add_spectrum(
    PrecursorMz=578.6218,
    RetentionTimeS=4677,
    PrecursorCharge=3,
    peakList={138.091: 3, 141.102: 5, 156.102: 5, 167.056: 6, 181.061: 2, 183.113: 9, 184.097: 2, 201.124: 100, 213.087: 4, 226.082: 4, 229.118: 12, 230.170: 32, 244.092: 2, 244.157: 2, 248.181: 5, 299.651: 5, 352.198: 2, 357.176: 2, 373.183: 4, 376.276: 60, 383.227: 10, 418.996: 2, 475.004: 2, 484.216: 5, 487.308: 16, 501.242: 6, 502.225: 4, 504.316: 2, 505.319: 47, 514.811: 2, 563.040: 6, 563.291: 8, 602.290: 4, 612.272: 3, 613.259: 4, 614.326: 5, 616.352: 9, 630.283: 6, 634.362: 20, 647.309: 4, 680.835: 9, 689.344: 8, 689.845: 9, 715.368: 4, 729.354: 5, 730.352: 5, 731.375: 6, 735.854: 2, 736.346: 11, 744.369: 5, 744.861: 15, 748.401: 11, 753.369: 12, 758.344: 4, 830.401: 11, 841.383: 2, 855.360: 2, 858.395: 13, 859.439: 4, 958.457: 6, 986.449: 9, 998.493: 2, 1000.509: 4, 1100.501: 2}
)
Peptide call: DLQTRDEQNEEK[TMT6plex] [secure]
PTMs: a TMT 6/10/11-plex tag on K12; Elemental formula: C67[13C]4H117N20[15N]O29; Calculated mass: 1732.8431 Da; Precursor error: +0.3 ppm; Matched intensity: 76%; Source protein: Myosin-10 (MYH10, P35580); Position in protein: 1579-1590; Species: Homo sapiens; Observed mass: 1732.844 Da; Order not shown by the fragments: D1-L2, T4-R5
Peak assignments: 201.124 = a2, 226.082 = internal NE-18, 229.118 = b2, 230.170 = intact tag, 244.092 = internal NE, 244.157 = y2-18(2+), 357.176 = b3, 373.183 = internal TRD, 376.276 = y1, 487.308 = y2-18, 501.242 = internal QTRD, 502.225 = internal TRDE, 505.319 = y2, 614.326 = b5, 616.352 = y3-18, 634.362 = y3, 680.835 = y9-17(2+), 689.344 = y9(2+), 689.845 = y9(2+) 13C, 729.354 = b6, 731.375 = y4-17, 744.369 = y10-18(2+), 744.861 = y10-17(2+), 748.401 = y4, 753.369 = y10(2+), 830.401 = a7, 858.395 = b7, 859.439 = y5-17, 958.457 = a8, 986.449 = b8, 1100.501 = b9

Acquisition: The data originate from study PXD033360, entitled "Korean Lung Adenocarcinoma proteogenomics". organism=Homo sapiens. Conditions of this sample: material: lung tissue; clinical group: never-smoker lung adenocarcinoma without EGFR or ALK alteration; extract: tryptic peptides, high-pH reversed-phase fraction, global proteome; fraction: 12. The protease used was trypsin. The instrument in this experiment was Q Exactive; ions were fragmented by HCD.